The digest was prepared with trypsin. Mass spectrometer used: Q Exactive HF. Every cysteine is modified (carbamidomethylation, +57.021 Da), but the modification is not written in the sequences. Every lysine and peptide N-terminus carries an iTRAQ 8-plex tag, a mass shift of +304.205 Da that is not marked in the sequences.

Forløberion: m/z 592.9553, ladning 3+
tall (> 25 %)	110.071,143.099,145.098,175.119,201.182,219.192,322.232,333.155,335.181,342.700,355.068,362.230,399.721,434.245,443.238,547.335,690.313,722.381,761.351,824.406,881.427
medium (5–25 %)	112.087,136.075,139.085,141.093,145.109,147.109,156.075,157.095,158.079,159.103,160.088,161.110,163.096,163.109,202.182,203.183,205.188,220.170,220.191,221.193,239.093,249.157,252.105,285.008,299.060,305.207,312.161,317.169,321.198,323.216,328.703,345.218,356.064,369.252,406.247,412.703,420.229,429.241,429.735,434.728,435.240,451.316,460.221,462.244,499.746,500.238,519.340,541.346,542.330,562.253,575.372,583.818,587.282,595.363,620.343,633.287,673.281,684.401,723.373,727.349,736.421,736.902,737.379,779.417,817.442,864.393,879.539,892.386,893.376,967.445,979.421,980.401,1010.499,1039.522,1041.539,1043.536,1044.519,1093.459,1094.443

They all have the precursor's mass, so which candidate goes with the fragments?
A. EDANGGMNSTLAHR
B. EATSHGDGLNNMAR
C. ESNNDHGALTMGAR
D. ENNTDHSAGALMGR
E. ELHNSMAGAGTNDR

Answer: E

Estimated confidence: almost certain
Peak identities: {"110.071": "immonium H", "112.087": "immonium R-NH3", "175.119": "y1", "342.700": "b3++", "399.721": "b4++", "434.728": "b5-NH3++", "443.238": "b5++", "499.746": "b6-H2O++", "500.238": "b6-NH3++", "519.340": "a2", "547.335": "b2", "562.253": "y5", "587.282": "p-NH3+++", "633.287": "y6", "673.281": "y7-NH3", "684.401": "b3", "690.313": "y7", "761.351": "y8", "892.386": "y9", "979.421": "y10", "1093.459": "y11"}